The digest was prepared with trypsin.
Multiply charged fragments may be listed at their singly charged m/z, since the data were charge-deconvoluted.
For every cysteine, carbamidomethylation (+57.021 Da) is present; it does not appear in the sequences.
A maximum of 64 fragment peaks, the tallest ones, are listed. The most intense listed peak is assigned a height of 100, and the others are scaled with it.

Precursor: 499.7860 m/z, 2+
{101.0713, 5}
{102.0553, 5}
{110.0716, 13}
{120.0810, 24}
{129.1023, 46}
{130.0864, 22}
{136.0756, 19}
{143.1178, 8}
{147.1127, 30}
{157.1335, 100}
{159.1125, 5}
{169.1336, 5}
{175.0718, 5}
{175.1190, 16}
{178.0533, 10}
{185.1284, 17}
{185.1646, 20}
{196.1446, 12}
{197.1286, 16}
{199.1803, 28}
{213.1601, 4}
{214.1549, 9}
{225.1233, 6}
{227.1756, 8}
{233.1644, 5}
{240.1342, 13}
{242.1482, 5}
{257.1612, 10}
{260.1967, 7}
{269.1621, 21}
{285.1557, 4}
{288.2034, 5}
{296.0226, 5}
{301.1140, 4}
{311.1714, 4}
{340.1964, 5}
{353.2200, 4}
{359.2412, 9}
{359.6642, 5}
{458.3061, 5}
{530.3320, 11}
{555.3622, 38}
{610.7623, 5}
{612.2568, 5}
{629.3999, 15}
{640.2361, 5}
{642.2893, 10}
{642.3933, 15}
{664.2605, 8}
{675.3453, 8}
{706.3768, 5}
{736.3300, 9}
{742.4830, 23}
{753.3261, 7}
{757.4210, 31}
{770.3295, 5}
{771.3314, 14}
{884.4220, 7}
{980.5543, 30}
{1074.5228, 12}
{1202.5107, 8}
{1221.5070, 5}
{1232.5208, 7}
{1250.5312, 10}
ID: QLDSPVALR, confident, 99%
Modifications: none
Theoretical neutral mass: 997.5556 Da
Explained intensity: 17%
Residues the ladder does not order: Q1-L2
Interpreted peaks: 555.3622 y5, 757.4210 y7, 175.1190 y1, 642.3933 y6, 214.1549 a2, 359.2412 y3, 225.1233 b2-NH3, 101.0713 a1, 242.1482 b2, 288.2034 y2, 458.3061 y4